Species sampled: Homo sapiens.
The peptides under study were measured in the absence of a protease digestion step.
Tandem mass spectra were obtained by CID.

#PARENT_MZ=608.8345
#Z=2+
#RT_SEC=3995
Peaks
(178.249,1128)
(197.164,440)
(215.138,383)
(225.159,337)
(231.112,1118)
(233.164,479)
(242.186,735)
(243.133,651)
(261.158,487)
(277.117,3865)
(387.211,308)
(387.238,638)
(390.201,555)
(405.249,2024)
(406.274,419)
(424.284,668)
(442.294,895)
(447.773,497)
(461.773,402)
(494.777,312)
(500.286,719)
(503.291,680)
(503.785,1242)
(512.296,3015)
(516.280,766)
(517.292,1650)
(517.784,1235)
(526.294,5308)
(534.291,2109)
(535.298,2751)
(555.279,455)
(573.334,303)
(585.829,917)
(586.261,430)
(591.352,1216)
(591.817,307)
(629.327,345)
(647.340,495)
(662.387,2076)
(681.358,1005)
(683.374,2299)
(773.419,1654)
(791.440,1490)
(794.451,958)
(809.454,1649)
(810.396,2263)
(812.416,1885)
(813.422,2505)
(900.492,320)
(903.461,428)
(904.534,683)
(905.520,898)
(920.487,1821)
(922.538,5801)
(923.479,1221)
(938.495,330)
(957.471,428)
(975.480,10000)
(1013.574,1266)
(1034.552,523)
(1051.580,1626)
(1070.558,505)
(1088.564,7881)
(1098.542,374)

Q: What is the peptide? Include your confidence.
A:
1. KLYEKFLEF (confidence 99%)

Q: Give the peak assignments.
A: 215.138: int LE-CO | 225.159: b2-NH3 | 233.164: int FL-CO | 242.186: b2 | 243.133: int LE | 261.158: int FL | 277.117: y2-H2O | 387.238: b3-H2O | 390.201: y3-H2O | 405.249: b3 | 461.773: b7++ | 516.280: b4-H2O | 517.292: b8-H2O++ | 517.784: b8-NH3++ | 526.294: b8++ | 534.291: b4 | 555.279: y4 | 662.387: b5 | 683.374: y5 | 791.440: b6-H2O | 809.454: b6 | 812.416: y6 | 904.534: b7-H2O | 922.538: b7 | 957.471: y7-H2O | 975.480: y7 | 1034.552: b8-NH3 | 1051.580: b8 | 1070.558: y8-H2O | 1088.564: y8

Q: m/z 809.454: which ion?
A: mz=809.454; ion=b6; description=the first 6 residues (KLYEKF), charge 1+

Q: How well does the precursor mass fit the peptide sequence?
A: From the calculated m/z, 608.8343, an error of +0.4 ppm follows.

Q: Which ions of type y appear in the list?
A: y4, y5, y6, y7 and y8.